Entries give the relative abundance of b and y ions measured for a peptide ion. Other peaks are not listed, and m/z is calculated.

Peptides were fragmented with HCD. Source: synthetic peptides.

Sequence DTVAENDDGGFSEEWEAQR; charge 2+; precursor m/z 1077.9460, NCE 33
{175.119, 790} "y1"
{217.082, 406} "b2"
{303.178, 285} "y2"
{316.150, 406} "b3"
{374.215, 845} "y3"
{387.187, 340} "b4"
{503.257, 472} "y4"
{689.337, 702} "y5"
{818.379, 538} "y6"
{947.422, 373} "y7"
{1034.454, 999} "y8"
{1181.522, 373} "y9"
{1238.544, 285} "y10"
{1295.565, 538} "y11"
{1525.619, 143} "y13"
{1639.662, 143} "y14"

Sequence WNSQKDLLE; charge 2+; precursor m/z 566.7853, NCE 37
{148.060, 999} "y1"
{261.145, 290} "y2"
{301.130, 190} "b2"
{380.175, 60} "b6^2"
{388.162, 80} "b3"
{617.350, 200} "y5"
{745.409, 150} "y6"
{759.342, 250} "b6"
{832.441, 80} "y7"
{872.426, 210} "b7"
{946.484, 70} "y8"

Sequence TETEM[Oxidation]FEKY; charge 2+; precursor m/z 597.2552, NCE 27
{182.081, 120} "y1"
{231.098, 599} "b2"
{310.176, 230} "y2"
{332.145, 60} "b3"
{439.219, 40} "y3"
{461.188, 30} "b4"
{482.210, 50} "y7^2"
{506.718, 20} "b8^2"
{586.287, 90} "y4"
{608.223, 30} "b5"
{733.323, 140} "y5"
{755.292, 30} "b6"
{862.365, 170} "y6"
{884.334, 70} "b7"
{963.413, 999} "y7"
{1012.429, 20} "b8"
{1092.455, 70} "y8"

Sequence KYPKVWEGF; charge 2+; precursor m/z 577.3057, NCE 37
{166.086, 792} "y1"
{223.108, 448} "y2"
{292.166, 276} "b2"
{352.150, 69} "y3"
{389.218, 207} "b3"
{431.727, 34} "y7^2"
{538.230, 207} "y4"
{616.382, 34} "b5"
{637.298, 69} "y5"
{765.393, 172} "y6"
{862.446, 999} "y7"
{1025.509, 138} "y8"

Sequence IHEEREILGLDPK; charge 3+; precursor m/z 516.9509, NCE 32
{147.113, 130} "y1"
{244.166, 999} "y2"
{251.150, 210} "b2"
{380.193, 40} "b3"
{397.693, 100} "b6^2"
{454.235, 180} "b7^2"
{510.777, 90} "b8^2"
{539.288, 120} "b9^2"
{595.830, 30} "b10^2"
{649.851, 70} "y11^2"
{653.344, 190} "b11^2"
{718.381, 30} "y12^2"
{794.379, 50} "b6"
{907.463, 90} "b7"
{1020.547, 20} "b8"
{1077.569, 50} "b9"

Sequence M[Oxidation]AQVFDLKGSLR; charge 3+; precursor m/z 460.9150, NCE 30
{175.119, 110} "y1"
{219.080, 80} "b2"
{280.679, 200} "y5^2"
{288.203, 30} "y2"
{337.221, 539} "y6^2"
{347.138, 120} "b3"
{375.235, 40} "y3"
{394.735, 110} "y7^2"
{432.257, 999} "y4"
{446.207, 40} "b4"
{468.269, 300} "y8^2"
{517.803, 220} "y9^2"
{560.352, 300} "y5"
{581.833, 70} "y10^2"
{617.351, 100} "y11^2"
{673.436, 120} "y6"
{788.462, 120} "y7"
{935.531, 160} "y8"
{1034.599, 50} "y9"

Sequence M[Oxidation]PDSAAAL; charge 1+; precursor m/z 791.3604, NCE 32
{245.095, 739} "b2"
{360.122, 360} "b3"
{447.154, 609} "b4"
{518.192, 639} "b5"
{589.229, 999} "b6"
{660.266, 579} "b7"

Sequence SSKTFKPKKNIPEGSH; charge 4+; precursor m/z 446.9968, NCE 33
{156.077, 430} "y1"
{175.071, 100} "b2"
{243.109, 100} "y2"
{263.616, 809} "y5^2"
{300.130, 310} "y3"
{303.166, 50} "b3"
{340.192, 20} "b6^2"
{369.537, 50} "y10^3"
{382.893, 60} "b10^3"
{404.214, 110} "b4"
{420.587, 110} "b11^3"
{429.173, 280} "y4"
{441.227, 20} "y8^2"
{452.938, 30} "b12^3"
{494.940, 40} "y13^3"
{495.952, 10} "b13^3"
{514.959, 10} "b14^3"
{516.814, 50} "b9^2"
{526.226, 999} "y5"
{537.639, 50} "y14^3"
{551.282, 70} "b5"
{553.801, 130} "y10^2"
{566.649, 30} "y15^3"
{573.835, 160} "b10^2"
{617.849, 20} "y11^2"
{630.377, 100} "b11^2"
{639.310, 20} "y6"
{679.377, 30} "b6"
{741.907, 20} "y13^2"
{753.353, 20} "y7"
{881.448, 20} "y8"

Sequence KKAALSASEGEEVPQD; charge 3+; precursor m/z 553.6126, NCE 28
{129.102, 30} "b2^2"
{134.045, 180} "y1"
{262.103, 70} "y2"
{335.716, 10} "b7^2"
{359.156, 689} "y3"
{379.232, 20} "b8^2"
{443.753, 40} "b9^2"
{458.225, 10} "y4"
{472.264, 20} "b10^2"
{512.355, 60} "b5"
{536.785, 90} "b11^2"
{599.388, 30} "b6"
{601.307, 599} "b12^2"
{650.841, 999} "b13^2"
{670.425, 40} "b7"
{699.367, 120} "b14^2"
{757.457, 20} "b8"
{763.396, 130} "b15^2"
{886.499, 20} "b9"
{1072.563, 10} "b11"
{1201.606, 50} "b12"
{1300.674, 20} "b13"

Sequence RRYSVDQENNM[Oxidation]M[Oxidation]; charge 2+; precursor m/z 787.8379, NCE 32
{166.053, 40} "y1"
{313.089, 80} "y2"
{313.210, 40} "b2"
{389.204, 160} "b6^2"
{427.132, 60} "y3"
{517.754, 140} "b8^2"
{541.174, 50} "y4"
{574.776, 60} "b9^2"
{631.797, 220} "b10^2"
{662.373, 40} "b5"
{705.315, 130} "b11^2"
{777.400, 999} "b6"
{798.276, 110} "y6"
{1034.501, 60} "b8"

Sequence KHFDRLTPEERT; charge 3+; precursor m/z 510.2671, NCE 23
{266.161, 71} "b2"
{316.156, 54} "y5^2"
{405.209, 54} "y3"
{449.748, 125} "b7^2"
{501.272, 54} "y8^2"
{558.786, 54} "y9^2"
{562.796, 36} "b9^2"
{631.305, 89} "y5"
{632.320, 446} "y10^2"
{700.849, 999} "y11^2"

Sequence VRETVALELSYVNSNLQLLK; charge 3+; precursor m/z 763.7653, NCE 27
{147.113, 190} "y1"
{260.197, 160} "y2"
{373.281, 150} "y3"
{385.232, 70} "b7^2"
{408.253, 20} "y7^2"
{449.753, 250} "b8^2"
{465.274, 30} "y8^2"
{501.340, 130} "y4"
{506.295, 190} "b9^2"
{514.809, 30} "y9^2"
{549.811, 130} "b10^2"
{585.336, 90} "b5"
{596.340, 40} "y10^2"
{614.424, 60} "y5"
{631.343, 40} "b11^2"
{656.373, 280} "b6"
{728.466, 100} "y6"
{769.457, 360} "b7"
{781.415, 40} "b14^2"
{815.499, 270} "y7"
{838.436, 30} "b15^2"
{894.978, 50} "b16^2"
{898.499, 819} "b8"
{929.541, 999} "y8"
{1011.583, 360} "b9"
{1015.549, 30} "b18^2"
{1028.610, 569} "y9"
{1098.615, 310} "b10"
{1191.673, 290} "y10"
{1261.679, 330} "b11"
{1278.705, 290} "y11"
{1360.747, 70} "b12"

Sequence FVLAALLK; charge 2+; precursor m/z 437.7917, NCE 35
{147.113, 569} "y1"
{247.144, 350} "b2"
{260.197, 470} "y2"
{360.228, 30} "b3"
{373.281, 200} "y3"
{444.318, 250} "y4"
{515.355, 350} "y5"
{628.439, 999} "y6"
{727.508, 140} "y7"

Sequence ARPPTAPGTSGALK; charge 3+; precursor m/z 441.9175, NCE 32
{147.113, 130} "y1"
{228.146, 180} "b2"
{260.197, 80} "y2"
{262.153, 20} "b5^2"
{288.671, 70} "y6^2"
{297.672, 50} "b6^2"
{325.198, 80} "b3"
{331.234, 30} "y3"
{365.708, 999} "y8^2"
{388.255, 70} "y4"
{401.227, 10} "y9^2"
{475.287, 120} "y5"
{523.299, 350} "b5"
{576.335, 230} "y6"
{594.336, 739} "b6"
{633.357, 669} "y7"
{730.409, 529} "y8"
{801.446, 30} "y9"